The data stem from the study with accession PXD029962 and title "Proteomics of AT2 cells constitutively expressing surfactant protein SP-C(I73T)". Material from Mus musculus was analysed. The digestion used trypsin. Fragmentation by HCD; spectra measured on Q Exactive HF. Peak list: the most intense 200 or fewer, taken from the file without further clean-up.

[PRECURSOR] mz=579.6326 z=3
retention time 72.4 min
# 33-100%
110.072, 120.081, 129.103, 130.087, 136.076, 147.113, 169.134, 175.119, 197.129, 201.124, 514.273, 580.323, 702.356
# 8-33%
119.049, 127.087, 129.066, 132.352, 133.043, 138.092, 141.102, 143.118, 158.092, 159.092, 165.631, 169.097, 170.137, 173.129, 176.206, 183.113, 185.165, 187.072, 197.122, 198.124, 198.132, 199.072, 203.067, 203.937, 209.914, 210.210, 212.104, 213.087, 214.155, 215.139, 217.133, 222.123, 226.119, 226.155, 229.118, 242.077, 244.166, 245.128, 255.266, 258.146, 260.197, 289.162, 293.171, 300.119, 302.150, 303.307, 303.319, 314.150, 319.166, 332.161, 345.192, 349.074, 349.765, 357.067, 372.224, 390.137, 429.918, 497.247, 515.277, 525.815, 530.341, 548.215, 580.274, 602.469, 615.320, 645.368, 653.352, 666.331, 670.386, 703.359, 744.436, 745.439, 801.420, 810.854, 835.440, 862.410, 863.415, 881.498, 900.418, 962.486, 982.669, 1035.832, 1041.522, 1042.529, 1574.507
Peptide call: [Gln->pyro-Glu]-QLLDSGVC[Carbamidomethyl]HVDKLNR
Confidence in the match: 0.99
Lower-ranked matches: nothing close
Mods: cyclisation to pyroglutamate on the N-terminus and carbamidomethylation on C8 | Formula: C73H121N23O24S | Monoisotopic mass: 1735.8676 Da | Bond coverage: 7 of 14 | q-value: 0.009 | Species: Mus musculus | Stretches of unproven order: Q1-V7, K12-L13
Peak identities: y1+ at 175.119, y2+ at 289.162, y4+ at 530.341, y5+ at 645.368, y6+ at 744.436, y7+ at 881.498, y8+ at 1041.522, y1-NH3+ at 158.092, a2+ at 197.129, Imm-H at 110.072, Imm-C(cam) at 133.043, a2+ M+1 at 198.132, y6+ M+1 at 745.439, y8+ M+1 at 1042.529